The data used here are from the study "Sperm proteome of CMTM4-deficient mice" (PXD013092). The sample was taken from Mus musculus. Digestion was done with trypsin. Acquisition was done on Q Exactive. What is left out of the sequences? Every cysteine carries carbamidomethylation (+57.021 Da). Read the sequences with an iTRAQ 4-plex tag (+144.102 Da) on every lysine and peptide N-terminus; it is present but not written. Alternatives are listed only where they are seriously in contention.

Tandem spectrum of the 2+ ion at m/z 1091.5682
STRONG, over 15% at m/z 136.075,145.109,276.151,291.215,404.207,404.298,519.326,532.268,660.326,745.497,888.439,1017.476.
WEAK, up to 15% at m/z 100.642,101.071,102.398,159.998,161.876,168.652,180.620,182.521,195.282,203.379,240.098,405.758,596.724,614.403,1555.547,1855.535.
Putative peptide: MQQQLDEYQELLDIK
Probability correct: 0.99
Modifications: only the fixed ones
Elemental formula: C90[13C]6H156N22[15N]2O31S
Monoisotopic mass: 2181.1231 Da
Cleavages seen: 10 of 14
From protein: Prelamin-A/C (Lmna, P48678)
Taxon: Mus musculus
Fragment annotation: immonium Q at 101.071; immonium Y at 136.075; cleaved tag at 145.109; b1 at 276.151; y1 at 291.215; b2 at 404.207; y2 at 404.298; y3 at 519.326; b3 at 532.268; y4-H2O at 614.403; b4 at 660.326; y5 at 745.497; b6 at 888.439; b7 at 1017.476